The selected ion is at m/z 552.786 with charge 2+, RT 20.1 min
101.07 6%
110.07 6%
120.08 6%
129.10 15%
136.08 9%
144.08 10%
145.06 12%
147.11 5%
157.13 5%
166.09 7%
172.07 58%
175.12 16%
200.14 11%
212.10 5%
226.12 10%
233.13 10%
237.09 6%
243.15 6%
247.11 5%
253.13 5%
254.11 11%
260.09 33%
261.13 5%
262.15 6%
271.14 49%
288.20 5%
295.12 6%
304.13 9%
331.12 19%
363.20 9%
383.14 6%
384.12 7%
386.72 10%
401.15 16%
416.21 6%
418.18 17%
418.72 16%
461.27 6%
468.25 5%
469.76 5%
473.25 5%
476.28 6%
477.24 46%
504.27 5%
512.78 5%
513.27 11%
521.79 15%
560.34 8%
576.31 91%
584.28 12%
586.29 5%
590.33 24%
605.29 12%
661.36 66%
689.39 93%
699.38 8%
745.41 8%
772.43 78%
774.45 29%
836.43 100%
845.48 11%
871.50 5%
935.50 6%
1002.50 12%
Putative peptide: SGDALANSTIR [confident]
Cleavages seen: 8 of 10
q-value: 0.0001
Observed mass: 1103.557 Da
Stretches of unproven order: S1-G2, S8-T9
Fragment annotation: 145.06 = b(2); 175.12 = y(1); 260.09 = b(3); 288.20 = y(2); 331.12 = b(4); 476.28 = y(4); 590.33 = y(5); 661.36 = y(6); 774.45 = y(7); 845.48 = y(8)

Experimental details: Digestion enzyme: trypsin. These are HCD spectra acquired on Orbitrap Exploris 480.